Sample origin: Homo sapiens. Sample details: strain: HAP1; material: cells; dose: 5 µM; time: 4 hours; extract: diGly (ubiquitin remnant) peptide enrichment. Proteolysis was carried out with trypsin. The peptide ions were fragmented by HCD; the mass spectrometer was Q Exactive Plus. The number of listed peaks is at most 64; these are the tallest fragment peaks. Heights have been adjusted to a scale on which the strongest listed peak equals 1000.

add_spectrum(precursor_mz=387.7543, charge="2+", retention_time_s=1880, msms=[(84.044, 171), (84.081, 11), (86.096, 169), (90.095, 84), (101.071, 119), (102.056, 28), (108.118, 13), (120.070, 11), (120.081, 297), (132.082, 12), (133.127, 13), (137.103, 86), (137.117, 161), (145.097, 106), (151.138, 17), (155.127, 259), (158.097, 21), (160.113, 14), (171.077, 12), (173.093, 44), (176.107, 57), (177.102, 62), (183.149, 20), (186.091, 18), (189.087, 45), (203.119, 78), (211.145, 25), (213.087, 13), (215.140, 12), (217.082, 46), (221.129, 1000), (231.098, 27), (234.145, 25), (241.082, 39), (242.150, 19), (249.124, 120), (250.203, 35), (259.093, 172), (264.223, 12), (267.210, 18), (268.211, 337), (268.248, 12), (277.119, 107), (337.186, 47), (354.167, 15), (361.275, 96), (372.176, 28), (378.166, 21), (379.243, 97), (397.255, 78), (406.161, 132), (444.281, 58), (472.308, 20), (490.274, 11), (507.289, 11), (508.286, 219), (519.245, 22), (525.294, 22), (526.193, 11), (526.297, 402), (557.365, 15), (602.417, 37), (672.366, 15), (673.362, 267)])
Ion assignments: 84.044 is imm Q-NH3, 86.096 is imm L/I, 101.071 is imm Q, 133.127 is y1-H2O, 145.097 is a2, 151.138 is y1, 173.093 is b2, 264.223 is y2, 361.275 is y3, 379.243 is prec-NH3^2, 472.308 is y4-NH3, 602.417 is y5
What it could be:
  TALQPLK[Label:2H(4)] (45%)
  something else (55%)
Precursor neutral mass: 773.494 Da